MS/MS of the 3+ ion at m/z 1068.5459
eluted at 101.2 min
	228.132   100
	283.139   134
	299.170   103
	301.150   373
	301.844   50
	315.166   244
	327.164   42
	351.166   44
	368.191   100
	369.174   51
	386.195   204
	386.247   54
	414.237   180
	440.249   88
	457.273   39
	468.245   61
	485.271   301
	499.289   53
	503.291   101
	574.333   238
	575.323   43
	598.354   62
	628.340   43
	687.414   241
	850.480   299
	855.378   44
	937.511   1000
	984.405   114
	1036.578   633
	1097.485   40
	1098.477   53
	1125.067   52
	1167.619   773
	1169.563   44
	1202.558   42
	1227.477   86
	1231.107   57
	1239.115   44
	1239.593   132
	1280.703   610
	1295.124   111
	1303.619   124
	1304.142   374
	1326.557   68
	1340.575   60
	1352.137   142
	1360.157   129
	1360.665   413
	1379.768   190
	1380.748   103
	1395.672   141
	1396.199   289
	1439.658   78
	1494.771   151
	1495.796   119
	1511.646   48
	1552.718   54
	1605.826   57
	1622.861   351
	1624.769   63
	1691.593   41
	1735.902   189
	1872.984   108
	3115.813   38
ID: VSNLAIENDFNNHIQDVLMVSYLANTIR
ID confidence: high
Modified residues: none
Chemical formula: C140H223N39O45S
Calculated monoisotopic mass: 3202.6081 Da
Bond coverage: 16 of 27
Protein: Eukaryotic translation initiation factor 3 subunit F (SMACR_02708, A0A8S9A052)
Position in protein: 268-295
Organism: Sordaria macrospora
Neutral mass: 3202.616 Da
Residues whose order the peaks leave open: V1-N3, N8-N12, H13-I14, Q15-D16, N25-R28
Marked peaks: 228.132 [int(NL)] | 283.139 [b3-18] | 299.170 [int(NLA)] | 301.150 [b3] | 315.166 [int(SNL)] | 414.237 [b4] | 457.273 [a5] | 468.245 [b5-17] | 485.271 [b5] | 503.291 [y4] | 574.333 [y5] | 598.354 [b6] | 687.414 [y6] | 850.480 [y7] | 937.511 [y8] | 1036.578 [y9] | 1125.067 [b20-18(2+)] | 1167.619 [y10] | 1239.115 [y21(2+)] | 1280.703 [y11] | 1295.124 [y22-17(2+)] | 1303.619 [y22(2+)] | 1360.157 [y23(2+)] | 1379.768 [y12] | 1605.826 [y14-17] | 1622.861 [y14] | 1872.984 [y16]

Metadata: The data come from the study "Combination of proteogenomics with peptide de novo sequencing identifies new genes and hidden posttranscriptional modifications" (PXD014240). Sample from Sordaria macrospora. The sample: strain: R19027 (wild type); genotype: wild type; genome: PRJNA391581; material: mycelium; time: 7 days; medium: BMM liquid medium; method: trypsin digestion, pH 8. Cleaved with trypsin.